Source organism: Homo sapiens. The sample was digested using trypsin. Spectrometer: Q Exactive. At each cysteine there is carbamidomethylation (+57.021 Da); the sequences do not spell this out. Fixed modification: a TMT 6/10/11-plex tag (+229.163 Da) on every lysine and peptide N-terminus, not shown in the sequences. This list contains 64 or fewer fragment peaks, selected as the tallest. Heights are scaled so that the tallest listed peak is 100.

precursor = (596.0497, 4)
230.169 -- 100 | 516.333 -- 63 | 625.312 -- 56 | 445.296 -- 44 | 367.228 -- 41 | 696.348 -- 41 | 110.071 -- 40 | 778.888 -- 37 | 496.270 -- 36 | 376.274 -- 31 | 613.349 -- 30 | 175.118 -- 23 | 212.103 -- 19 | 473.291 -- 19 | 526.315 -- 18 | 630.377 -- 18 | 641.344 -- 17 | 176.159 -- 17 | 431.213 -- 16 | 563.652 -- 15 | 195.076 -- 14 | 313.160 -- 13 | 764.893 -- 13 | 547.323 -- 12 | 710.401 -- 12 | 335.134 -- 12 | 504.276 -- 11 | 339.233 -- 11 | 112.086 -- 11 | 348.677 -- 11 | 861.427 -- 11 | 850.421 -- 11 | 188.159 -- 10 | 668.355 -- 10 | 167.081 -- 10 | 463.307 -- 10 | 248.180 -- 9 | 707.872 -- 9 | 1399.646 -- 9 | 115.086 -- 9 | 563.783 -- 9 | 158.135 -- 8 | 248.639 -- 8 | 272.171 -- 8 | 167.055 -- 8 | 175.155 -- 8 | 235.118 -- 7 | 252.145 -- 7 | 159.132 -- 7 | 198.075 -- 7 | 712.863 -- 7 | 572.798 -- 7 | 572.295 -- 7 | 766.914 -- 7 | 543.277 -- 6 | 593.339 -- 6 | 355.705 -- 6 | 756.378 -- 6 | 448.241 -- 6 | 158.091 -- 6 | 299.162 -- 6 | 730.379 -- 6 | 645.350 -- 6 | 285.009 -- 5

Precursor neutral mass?
It is 2380.170 Da, since (m/z − 1.00728) × 4 gives that value.

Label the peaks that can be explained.
376.274 y1+, 543.277 y2+, 367.228 b1+, 496.270 b2+, 248.639 b2++, 625.312 b3+, 313.160 b3++, 696.348 b4+, 348.677 b4++, 850.421 b6+, 572.295 b8++, 778.888 b12++, 445.296 y2-H3PO4+, 516.333 y3-H3PO4+, 630.377 y4-H3PO4+, 563.783 b8-NH3++, 712.863 b11-H2O++, 339.233 a1+, 668.355 a4+, 212.103 int. NP, 448.241 int. PGHR, 110.071 imm. H, 112.086 imm. R-NH3, 230.169 whole tag, 572.798 b8++ M+1

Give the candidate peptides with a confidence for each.
HEEAPGHRPTTNPNAS(ph)K
ID confidence: 99%

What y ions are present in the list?
y1 and y2.

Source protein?
Cysteine and glycine-rich protein 1 (CSRP1, P21291), residues 92 to 108.